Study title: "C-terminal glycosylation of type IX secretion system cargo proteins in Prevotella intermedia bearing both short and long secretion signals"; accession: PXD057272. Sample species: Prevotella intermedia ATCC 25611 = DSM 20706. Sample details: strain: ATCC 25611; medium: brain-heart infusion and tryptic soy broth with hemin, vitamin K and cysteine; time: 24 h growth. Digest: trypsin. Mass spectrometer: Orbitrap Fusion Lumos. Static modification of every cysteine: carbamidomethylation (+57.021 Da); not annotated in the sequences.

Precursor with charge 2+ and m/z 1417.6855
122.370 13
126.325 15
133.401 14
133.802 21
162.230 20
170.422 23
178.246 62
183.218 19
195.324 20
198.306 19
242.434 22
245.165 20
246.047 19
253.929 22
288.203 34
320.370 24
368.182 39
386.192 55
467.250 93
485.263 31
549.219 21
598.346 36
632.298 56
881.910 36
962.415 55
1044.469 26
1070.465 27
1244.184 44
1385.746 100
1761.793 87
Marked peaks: y_2 +LR at 288.203; y_6 at 632.298; y_9 +NTD at 962.415; y_16 at 1761.793; b_3 +(ac)-ELT at 386.192; b_4 +V at 485.263; b_5 +L at 598.346; b_3-H2O at 368.182; b_4-H2O at 467.250
Matches: {"(ac)-ELTVLSSSLTPPFTIEDNTDGGDDLR": 0.40, "other": 0.60}
Observed mass: 2833.356 Da